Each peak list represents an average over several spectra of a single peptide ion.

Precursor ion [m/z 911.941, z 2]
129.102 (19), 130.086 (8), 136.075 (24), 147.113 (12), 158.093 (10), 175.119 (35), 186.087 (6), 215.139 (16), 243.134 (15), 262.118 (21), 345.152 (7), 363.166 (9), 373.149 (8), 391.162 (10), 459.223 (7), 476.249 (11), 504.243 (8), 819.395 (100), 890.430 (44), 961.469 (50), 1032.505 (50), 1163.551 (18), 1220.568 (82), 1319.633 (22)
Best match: LEGGFVGMAAAPSGASTGSR (0.90)
Elemental formula: C76H123N23O27S | Calculated mass: 1821.8679 Da | Intensity explained: 83% | Bonds covered: 9 of 19 | From protein: Enolase (eno, P0A6P9) | Stretches of unproven order: L1-E2, G3-F5, P12-S19
Fragment assignments: 158.093 y(1)-NH3 | 175.119 y(1) | 215.139 a(2) | 243.134 b(2) | 262.118 GGF internal | 391.162 EGGF internal | 476.249 a(5) | 504.243 b(5) | 819.395 y(9) | 890.430 y(10) | 961.469 y(11) | 1032.505 y(12) | 1163.551 y(13) | 1220.568 y(14) | 1319.633 y(15)

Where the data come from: The sample originates from Escherichia coli. Acquired with HCD fragmentation.